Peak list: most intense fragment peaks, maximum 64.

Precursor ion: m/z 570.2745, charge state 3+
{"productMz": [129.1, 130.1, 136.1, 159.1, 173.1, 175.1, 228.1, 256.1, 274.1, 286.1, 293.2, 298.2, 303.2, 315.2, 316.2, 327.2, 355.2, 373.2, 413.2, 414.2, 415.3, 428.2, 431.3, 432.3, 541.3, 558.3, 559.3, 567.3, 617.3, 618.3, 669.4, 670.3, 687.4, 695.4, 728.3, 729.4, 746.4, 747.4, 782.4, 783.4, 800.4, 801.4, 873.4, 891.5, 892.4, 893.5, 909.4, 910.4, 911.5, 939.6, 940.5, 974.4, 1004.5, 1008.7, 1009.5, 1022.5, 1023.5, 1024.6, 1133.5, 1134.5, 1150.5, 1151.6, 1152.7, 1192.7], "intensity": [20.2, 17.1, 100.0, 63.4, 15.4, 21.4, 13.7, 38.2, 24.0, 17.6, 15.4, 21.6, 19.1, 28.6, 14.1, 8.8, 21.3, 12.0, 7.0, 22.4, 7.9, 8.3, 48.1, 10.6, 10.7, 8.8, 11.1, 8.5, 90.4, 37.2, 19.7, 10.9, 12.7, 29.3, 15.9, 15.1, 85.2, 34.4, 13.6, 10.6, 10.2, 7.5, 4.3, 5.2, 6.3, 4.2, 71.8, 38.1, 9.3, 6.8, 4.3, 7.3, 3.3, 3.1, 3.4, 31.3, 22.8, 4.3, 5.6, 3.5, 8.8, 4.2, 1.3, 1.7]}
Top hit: DGTVWQLYEWQQR (prob. 99%)
PTMs: none | Chemical formula: C78H109N21O23 | Theoretical neutral mass: 1707.8005 Da | Intensity explained: 76% | Backbone bonds with an ion: 11 of 12 | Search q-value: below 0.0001 | From protein: Pleckstrin homology domain-containing family A member 7 (Plekha7, Q3UIL6) | Taxon: Mus musculus | Observed mass: 1707.802 Da
Identified fragments: 175.1: y1, 303.2: y2, 431.3: y3, 617.3: y4, 746.4: y5, 909.4: y6, 1022.5: y7, 1150.5: y8, 173.1: b2, 274.1: b3, 373.2: b4, 559.3: b5, 687.4: b6, 800.4: b7, 286.1: y2-NH3, 413.2: y3-H2O, 414.2: y3-NH3, 728.3: y5-H2O, 891.5: y6-H2O, 892.4: y6-NH3, 1004.5: y7-H2O, 1133.5: y8-NH3, 256.1: b3-H2O, 355.2: b4-H2O, 541.3: b5-H2O, 782.4: b7-H2O, 136.1: imm Y, 159.1: imm W, 415.3: y3-NH3 13C, 432.3: y3 13C, 618.3: y4 13C, 747.4: y5 13C, 893.5: y6-NH3 13C, 910.4: y6 13C, 1023.5: y7 13C, 1134.5: y8-NH3 13C, 1151.6: y8 13C

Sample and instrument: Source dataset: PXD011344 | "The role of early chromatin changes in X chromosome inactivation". Taxon: Mus musculus. Experimental condition: strain: TX1072 female embryonic stem cell line or derived clone; material: embryonic stem cell nuclear extract; extract: anti-FLAG immunoprecipitation, on-bead digest. enzyme=trypsin. Acquisition details: instrument Orbitrap Fusion, fragmentation HCD. Low-resolution MS/MS; allow 0.5 m/z on fragment masses.